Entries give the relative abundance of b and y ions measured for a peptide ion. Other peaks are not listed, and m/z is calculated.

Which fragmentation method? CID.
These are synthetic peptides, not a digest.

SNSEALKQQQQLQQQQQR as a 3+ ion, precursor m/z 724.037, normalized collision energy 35
303.178:17 [y2] 344.180:4 [y5 2+]
365.690:1 [b7 2+] 408.210:8 [y6 2+]
431.236:33 [y3] 464.752:16 [y7 2+]
489.194:7 [b5] 493.749:2 [b9 2+]
528.781:16 [y8 2+] 557.778:8 [b10 2+]
559.295:48 [y4] 592.810:26 [y9 2+]
602.278:3 [b6] 621.807:18 [b11 2+]
656.839:31 [y10 2+] 678.349:39 [b12 2+]
687.353:67 [y5] 730.373:22 [b7]
742.379:11 [b13 2+] 784.916:2 [y12 2+]
806.408:30 [b14 2+] 815.412:68 [y6]
841.458:100 [y13 2+] 858.432:25 [b8]
870.437:27 [b15 2+] 928.496:30 [y7]
934.466:94 [b16 2+] 985.014:1 [y16 2+]
986.490:21 [b9] 998.496:25 [b17 2+]
1056.554:13 [y8] 1114.549:16 [b10]
1184.613:3 [y9] 1242.607:8 [b11]
1355.691:5 [b12] 1483.750:3 [b13]

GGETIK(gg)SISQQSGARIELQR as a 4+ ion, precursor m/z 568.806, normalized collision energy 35
244.093:2 [b3] 329.698:1 [y5 2+]
345.140:4 [b4] 386.551:2 [y10 3+]
416.262:2 [y3] 429.237:6 [y11 3+]
443.267:5 [y7 2+] 450.743:4 [b8 2+]
458.225:33 [b5] 471.778:12 [y8 2+]
494.259:4 [b9 2+] 495.943:10 [y13 3+]
515.294:25 [y9 2+] 524.953:22 [y14 3+]
545.304:3 [y4] 558.288:4 [b10 2+]
579.323:13 [y10 2+] 605.666:100 [y15 3+]
619.654:2 [b17 3+] 622.318:3 [b11 2+]
643.352:49 [y11 2+] 657.348:3 [b18 3+]
658.388:3 [y5] 665.833:4 [b12 2+]
677.043:39 [y17 3+] 686.868:47 [y12 2+]
694.344:1 [b13 2+] 700.362:8 [b6]
720.057:5 [y18 3+] 743.410:3 [y13 2+]
786.926:5 [y14 2+] 787.394:7 [b7]
900.479:4 [b8] 987.511:1 [b9]

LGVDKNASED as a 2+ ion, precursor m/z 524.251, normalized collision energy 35
171.113:11 [b2] 263.087:13 [y2]
270.181:15 [b3] 314.177:2 [b6 2+]
332.151:6 [y6 2+] 350.119:19 [y3]
385.208:26 [b4] 393.211:6 [b8 2+]
421.157:8 [y4] 439.199:61 [y8 2+]
457.733:100 [b9 2+] 467.709:9 [y9 2+]
513.303:50 [b5] 535.199:4 [y5]
627.346:12 [b6] 663.294:30 [y6]
698.383:52 [b7] 778.321:88 [y7]
785.415:62 [b8] 877.390:39 [y8]
914.458:24 [b9] 934.411:34 [y9]

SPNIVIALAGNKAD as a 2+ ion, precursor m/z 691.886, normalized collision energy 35
205.082:1 [y2] 299.135:3 [b3]
333.177:3 [y3] 412.219:18 [b4]
436.745:1 [y9 2+] 447.220:5 [y4]
486.280:3 [y10 2+] 504.241:34 [y5]
511.287:23 [b5] 542.822:3 [y11 2+]
575.278:35 [y6] 589.848:35 [b12 2+]
599.843:6 [y12 2+] 624.372:35 [b6]
625.367:100 [b13 2+] 648.370:46 [y13 2+]
695.409:5 [b7] 759.400:26 [y8]
808.493:36 [b8] 872.484:28 [y9]
879.530:35 [b9] 936.551:9 [b10]
971.552:34 [y10] 1050.594:12 [b11]
1084.636:4 [y11] 1178.689:16 [b12]
1198.679:2 [y12] 1249.726:2 [b13]

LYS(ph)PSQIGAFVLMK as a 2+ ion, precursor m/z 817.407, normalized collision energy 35
277.155:9 [b2] 278.153:9 [y2]
383.220:7 [y7 2+] 391.237:23 [y3]
439.762:2 [y8 2+] 444.153:30 [b3]
490.306:13 [y4] 503.791:5 [y9 2+]
547.307:8 [y10 2+] 595.834:13 [y11 2+]
628.238:3 [b5] 637.374:24 [y5]
679.333:17 [y12 2+] 708.411:12 [y6]
756.296:8 [b6] 760.865:27 [y13 2+]
765.433:100 [y7] 869.380:8 [b7]
878.517:55 [y8] 926.402:2 [b8]
997.439:5 [b9] 1006.575:16 [y9]
1093.607:8 [y10] 1144.507:3 [b10]
1190.660:71 [y11] 1243.576:8 [b11]
1356.660:5 [b12] 1357.659:17 [y12]
1487.700:5 [b13]

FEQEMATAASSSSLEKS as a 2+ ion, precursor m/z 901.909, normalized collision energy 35
277.118:3 [b2] 363.187:9 [y3]
405.177:6 [b3] 476.271:10 [y4]
534.219:12 [b4] 563.304:19 [y5]
569.783:3 [y12 2+] 650.336:23 [y6]
665.260:25 [b5] 699.824:6 [y14 2+]
736.297:32 [b6] 737.368:50 [y7]
763.854:31 [y15 2+] 824.400:100 [y8]
828.375:7 [y16 2+] 837.345:25 [b7]
849.388:65 [b16 2+] 895.437:6 [y9]
908.382:9 [b8] 966.474:64 [y10]
979.419:45 [b9] 1066.451:15 [b10]
1067.521:93 [y11] 1138.559:67 [y12]
1153.483:5 [b11] 1240.515:4 [b12]
1269.599:29 [y13] 1327.547:3 [b13]
1398.642:16 [y14] 1440.631:6 [b14]
1526.700:4 [y15] 1569.674:18 [b15]

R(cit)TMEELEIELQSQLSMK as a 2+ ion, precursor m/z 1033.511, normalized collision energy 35
365.185:27 [y3] 390.181:5 [b3]
478.269:17 [y4] 502.242:3 [b8 2+]
519.223:3 [b4] 588.818:4 [y10 2+]
606.328:12 [y5] 648.266:3 [b5]
693.360:81 [y6] 709.882:1 [y12 2+]
761.350:6 [b6] 774.403:2 [y13 2+]
821.419:48 [y7] 838.924:2 [y14 2+]
851.422:2 [b14 2+] 890.392:12 [b7]
894.938:2 [b15 2+] 904.444:4 [y15 2+]
934.503:54 [y8] 954.968:6 [y16 2+]
960.458:4 [b16 2+] 1003.477:34 [b8]
1063.545:100 [y9] 1132.519:15 [b9]
1176.629:49 [y10] 1245.603:19 [b10]
1305.672:37 [y11] 1373.662:20 [b11]
1418.756:15 [y12] 1460.694:5 [b12]
1547.799:8 [y13] 1588.752:4 [b13]
1676.841:5 [y14] 1701.836:15 [b14]
1788.868:4 [b15] 1807.882:1 [y15]
1919.909:3 [b16]

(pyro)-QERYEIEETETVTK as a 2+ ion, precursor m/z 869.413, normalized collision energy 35
248.160:7 [y2] 347.229:9 [y3]
397.183:8 [b3] 448.277:26 [y4]
466.211:2 [b7 2+] 530.733:2 [b8 2+]
560.246:8 [b4] 577.319:7 [y5]
581.257:11 [b9 2+] 589.793:1 [y10 2+]
645.778:1 [b10 2+] 671.325:2 [y11 2+]
678.367:47 [y6] 689.289:50 [b5]
696.302:14 [b11 2+] 749.375:23 [y12 2+]
796.360:12 [b13 2+] 802.373:66 [b6]
807.409:22 [y7] 813.896:1 [y13 2+]
931.416:85 [b7] 936.452:19 [y8]
1049.536:22 [y9] 1060.458:100 [b8]
1161.506:34 [b9] 1178.579:6 [y10]
1290.548:75 [b10] 1341.642:7 [y11]
1391.596:44 [b11] 1490.665:71 [b12]
1591.712:24 [b13]

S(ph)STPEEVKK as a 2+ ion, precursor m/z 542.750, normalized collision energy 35
252.163:3 [y4 2+] 255.038:10 [b2]
275.208:11 [y2] 356.085:18 [b3]
365.211:19 [y6 2+] 374.276:20 [y3]
415.735:37 [y7 2+] 453.138:59 [b4]
459.251:46 [y8 2+] 469.697:30 [b8 2+]
503.319:45 [y4] 632.361:6 [y5]
711.223:17 [b6] 729.414:100 [y6]
810.292:4 [b7] 830.462:9 [y7]
938.387:4 [b8]

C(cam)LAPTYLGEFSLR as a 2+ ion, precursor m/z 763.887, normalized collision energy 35
274.122:10 [b2] 345.159:48 [b3]
375.235:3 [y3] 522.303:6 [y4]
543.260:2 [b5] 591.811:18 [y10 2+]
627.330:28 [y11 2+] 651.346:3 [y5]
706.323:7 [b6] 708.367:25 [y6]
819.407:11 [b7] 821.452:16 [y7]
876.428:1 [b8] 984.515:7 [y8]
1005.471:3 [b9] 1085.563:3 [y9]
1152.539:2 [b10] 1182.615:100 [y10]
1253.652:25 [y11] 1352.656:1 [b12]

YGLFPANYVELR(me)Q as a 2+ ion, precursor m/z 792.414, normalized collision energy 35
317.193:2 [y2] 334.176:11 [b3]
430.277:4 [y3] 481.245:8 [b4]
552.296:12 [y9 2+] 559.320:6 [y4]
578.297:1 [b5] 625.830:22 [y10 2+]
649.334:2 [b6] 658.388:8 [y5]
710.883:2 [y12 2+] 719.380:13 [b12 2+]
763.377:2 [b7] 821.452:6 [y6]
926.441:2 [b8] 935.495:5 [y7]
1006.532:4 [y8] 1025.509:2 [b9]
1103.584:100 [y9] 1154.552:3 [b10]
1250.653:6 [y10] 1267.636:2 [b11]

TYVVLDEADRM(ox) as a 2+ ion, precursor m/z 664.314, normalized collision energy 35
265.118:47 [b2] 319.134:5 [y5 2+]
322.154:17 [y2] 364.187:43 [b3]
437.181:26 [y3] 463.255:33 [b4]
508.218:40 [y4] 532.258:28 [y9 2+]
576.339:38 [b5] 581.791:26 [b10 2+]
637.261:36 [y5] 691.366:12 [b6]
752.288:100 [y6] 820.409:14 [b7]
865.372:72 [y7] 891.446:17 [b8]
964.440:69 [y8] 1006.473:10 [b9]
1063.509:38 [y9] 1162.574:43 [b10]

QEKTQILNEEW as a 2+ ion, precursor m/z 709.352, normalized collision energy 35
205.097:7 [y1] 334.140:14 [y2]
463.182:14 [y3] 478.264:7 [b8 2+]
487.251:7 [b4] 542.785:11 [b9 2+]
577.225:50 [y4] 580.801:14 [y9 2+]
607.307:100 [b10 2+] 615.310:18 [b5]
645.322:4 [y10 2+] 690.309:82 [y5]
728.394:36 [b6] 803.393:25 [y6]
841.478:39 [b7] 931.452:11 [y7]
955.521:18 [b8] 1032.500:11 [y8]
1084.563:29 [b9] 1160.595:14 [y9]
1213.606:18 [b10]